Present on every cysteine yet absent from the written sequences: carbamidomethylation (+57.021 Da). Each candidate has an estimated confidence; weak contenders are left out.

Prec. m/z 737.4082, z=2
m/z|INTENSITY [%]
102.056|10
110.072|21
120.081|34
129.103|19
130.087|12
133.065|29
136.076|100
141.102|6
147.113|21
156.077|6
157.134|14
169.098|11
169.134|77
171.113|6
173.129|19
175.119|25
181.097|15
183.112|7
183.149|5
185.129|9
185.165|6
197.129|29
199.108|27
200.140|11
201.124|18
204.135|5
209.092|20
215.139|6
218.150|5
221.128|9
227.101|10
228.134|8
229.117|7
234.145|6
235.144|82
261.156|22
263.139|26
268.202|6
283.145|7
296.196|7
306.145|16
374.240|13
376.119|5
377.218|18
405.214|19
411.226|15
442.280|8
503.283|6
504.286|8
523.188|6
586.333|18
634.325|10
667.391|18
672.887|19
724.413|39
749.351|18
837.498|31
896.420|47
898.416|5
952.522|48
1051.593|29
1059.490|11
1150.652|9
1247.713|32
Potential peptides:
  EPPVVDLGPQGPIR	99%
Elemental formula: C66H108N18O20
Theoretical neutral mass: 1472.7987 Da
Precursor mass error: +2.1 ppm
Matched intensity: 32%
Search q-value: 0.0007
Species: Caenorhabditis elegans
Measured neutral mass: 1472.802 Da
Order taken from the database: P9-Q10, G11-I13
Assignments:
| m/z | ion |
|---|---|
| 102.056 | a1 |
| 175.119 | y1 |
| 199.108 | a2 |
| 209.092 | b2-H2O |
| 227.101 | b2 |
| 296.196 | internal PVV |
| 306.145 | b3-H2O |
| 405.214 | b4-H2O |
| 411.226 | internal PVVD |
| 442.280 | y4 |
| 504.286 | b5-H2O |
| 667.391 | y6 |
| 672.887 | y13(2+) |
| 724.413 | y7 |
| 837.498 | y8 |
| 952.522 | y9 |
| 1051.593 | y10 |
| 1150.652 | y11 |
| 1247.713 | y12 |

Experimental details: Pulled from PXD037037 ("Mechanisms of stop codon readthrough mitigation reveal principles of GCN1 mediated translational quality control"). Species listed for the study: Caenorhabditis elegans and Homo sapiens. Proteolytic enzyme: trypsin. MS2 spectra: HCD, acquired on Q Exactive HF.